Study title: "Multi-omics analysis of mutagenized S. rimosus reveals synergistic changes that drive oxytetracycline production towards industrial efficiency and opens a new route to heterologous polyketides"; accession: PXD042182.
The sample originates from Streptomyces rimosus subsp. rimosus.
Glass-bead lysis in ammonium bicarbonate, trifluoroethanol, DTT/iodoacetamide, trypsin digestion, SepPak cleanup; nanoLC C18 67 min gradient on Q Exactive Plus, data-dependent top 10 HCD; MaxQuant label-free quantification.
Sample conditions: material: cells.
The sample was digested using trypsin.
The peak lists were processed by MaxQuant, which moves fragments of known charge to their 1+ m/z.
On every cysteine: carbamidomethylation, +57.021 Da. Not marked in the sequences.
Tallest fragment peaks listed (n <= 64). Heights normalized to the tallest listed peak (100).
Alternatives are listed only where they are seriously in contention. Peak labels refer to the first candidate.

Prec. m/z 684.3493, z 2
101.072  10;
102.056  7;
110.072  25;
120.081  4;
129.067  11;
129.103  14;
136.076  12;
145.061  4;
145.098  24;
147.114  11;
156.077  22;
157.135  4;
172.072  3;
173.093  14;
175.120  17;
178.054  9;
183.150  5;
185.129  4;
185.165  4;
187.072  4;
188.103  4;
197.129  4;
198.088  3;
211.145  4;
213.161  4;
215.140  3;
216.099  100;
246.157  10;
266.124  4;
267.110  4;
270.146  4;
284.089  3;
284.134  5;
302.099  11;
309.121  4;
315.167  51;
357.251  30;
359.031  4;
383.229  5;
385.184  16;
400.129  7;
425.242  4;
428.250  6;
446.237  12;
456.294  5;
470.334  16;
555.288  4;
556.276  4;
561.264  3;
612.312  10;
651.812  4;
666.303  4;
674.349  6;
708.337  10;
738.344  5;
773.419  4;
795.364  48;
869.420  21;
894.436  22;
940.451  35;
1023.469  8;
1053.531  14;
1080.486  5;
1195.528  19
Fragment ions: y(1) +H = 156.077 | y(2) +Q = 284.134 | y(3) +T = 385.184 | y(5) +GI = 555.288 | y(6) +G = 612.312 | y(9) +GEA = 869.420 | y(10) +A = 940.451 | y(11) +I = 1053.531 | b(2) +TN = 216.099 | b(3) +V = 315.167 | b(4) +I = 428.250 | y(2)-H2O = 266.124 | y(2)-NH3 = 267.110 | y(8)-NH3 = 795.364 | b(2)-H2O = 198.088 | a(2) = 188.103 | int AG = 129.067 | int IA-CO = 157.135 | int IA = 185.129 | int VI-CO = 185.165 | int GE = 187.072 | int IT-H2O = 197.129 | int VI = 213.161 | int IT = 215.140 | immonium Q = 101.072 | immonium E = 102.056 | immonium H = 110.072
Top hit: TNVIAGEAGGITQH
Conf.: 99%
Lower-ranked matches: nothing close
Theoretical neutral mass: 1366.6841 Da
Mass error: -0.0 ppm
Intensity explained: 56%
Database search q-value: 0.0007
Taxon: Streptomyces rimosus
Precursor neutral mass: 1366.684 Da